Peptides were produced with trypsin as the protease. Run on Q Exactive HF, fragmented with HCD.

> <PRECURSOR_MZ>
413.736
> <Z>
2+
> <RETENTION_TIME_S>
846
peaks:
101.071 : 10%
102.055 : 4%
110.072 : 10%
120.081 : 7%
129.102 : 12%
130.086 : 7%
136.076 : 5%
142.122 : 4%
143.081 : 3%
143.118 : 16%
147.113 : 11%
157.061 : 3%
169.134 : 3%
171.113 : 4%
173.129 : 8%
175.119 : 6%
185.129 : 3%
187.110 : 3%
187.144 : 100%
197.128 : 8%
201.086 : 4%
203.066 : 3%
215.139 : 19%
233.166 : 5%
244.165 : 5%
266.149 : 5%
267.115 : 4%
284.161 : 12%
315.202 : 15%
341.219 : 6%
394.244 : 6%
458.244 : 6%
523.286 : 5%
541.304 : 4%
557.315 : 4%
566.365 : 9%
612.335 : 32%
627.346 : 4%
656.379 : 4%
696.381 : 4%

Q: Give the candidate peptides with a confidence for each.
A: TLAEPPAK (98%)

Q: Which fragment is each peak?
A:
- E immonium, 102.055
- y1-H2O+, 129.102
- y1-NH3+, 130.086
- y1+, 147.113
- internal-LA, 185.129
- a2+, 187.144
- b2-H2O+, 197.128
- internal-AE, 201.086
- b2+, 215.139
- internal-PPA, 266.149
- y3+, 315.202
- y4-H2O+, 394.244
- y5-H2O+, 523.286
- y5+, 541.304
- y6+, 612.335

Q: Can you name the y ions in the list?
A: y1, y3, y5 and y6.